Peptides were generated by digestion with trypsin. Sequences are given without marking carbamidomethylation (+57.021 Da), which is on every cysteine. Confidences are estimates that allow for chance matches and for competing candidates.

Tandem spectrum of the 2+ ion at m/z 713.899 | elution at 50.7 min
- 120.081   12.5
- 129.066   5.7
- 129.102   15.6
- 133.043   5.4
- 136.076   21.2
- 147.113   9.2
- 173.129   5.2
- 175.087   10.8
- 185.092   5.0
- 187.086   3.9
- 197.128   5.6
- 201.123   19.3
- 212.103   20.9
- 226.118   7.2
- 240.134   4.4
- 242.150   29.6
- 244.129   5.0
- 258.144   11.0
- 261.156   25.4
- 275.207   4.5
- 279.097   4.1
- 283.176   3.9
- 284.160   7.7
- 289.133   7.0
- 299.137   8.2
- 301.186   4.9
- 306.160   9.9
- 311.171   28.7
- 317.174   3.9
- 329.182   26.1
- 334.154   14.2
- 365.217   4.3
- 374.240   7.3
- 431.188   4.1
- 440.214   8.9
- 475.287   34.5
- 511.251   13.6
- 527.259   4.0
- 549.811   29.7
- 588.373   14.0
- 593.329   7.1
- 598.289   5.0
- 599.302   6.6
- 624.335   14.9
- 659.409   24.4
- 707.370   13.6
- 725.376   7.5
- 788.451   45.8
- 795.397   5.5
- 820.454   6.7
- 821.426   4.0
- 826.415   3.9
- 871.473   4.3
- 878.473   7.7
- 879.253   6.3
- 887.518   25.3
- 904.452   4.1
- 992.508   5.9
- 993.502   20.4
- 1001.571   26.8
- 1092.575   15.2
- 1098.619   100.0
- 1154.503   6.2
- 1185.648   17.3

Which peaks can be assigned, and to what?
b(2) = 129.066, y(1)-H2O = 129.102, y(1) = 147.113, internal LS-CO = 173.129, internal SP = 185.092, internal LS = 201.123, internal PN = 212.103, internal GLS-H2O = 240.134, b(3) = 242.150, y(2)-NH3 = 244.129, internal GLS = 258.144, y(2) = 261.156, internal SPN = 299.137, a(4) = 301.186, b(4)-H2O = 311.171, b(4) = 329.182, y(3) = 374.240, internal PNVE = 440.214, y(4) = 475.287, internal PNVEA = 511.251, y(10)(2+) = 549.811, y(5) = 588.373, y(11)(2+) = 593.329, internal PNVEAI = 624.335, y(6) = 659.409, y(7) = 788.451, y(8) = 887.518, y(9) = 1001.571, y(10) = 1098.619, y(11) = 1185.648

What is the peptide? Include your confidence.
AGLSPNVEAITINK
Match probability: 99%

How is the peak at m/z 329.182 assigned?
At m/z 329.182 the ion is b(4), which denotes the first 4 residues (AGLS), charge 1+.

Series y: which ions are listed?
y1, y2, y3, y4, y5, y6, y7, y8, y9, y10 and y11.

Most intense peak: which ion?
m/z 1098.619 is assigned as y(10), that is, the last 10 residues (PNVEAITINK), charge 1+.

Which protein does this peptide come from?
acetyl-CoA C-acetyltransferase (SMACR_04779, A0A8S9A127), residues 107 to 120.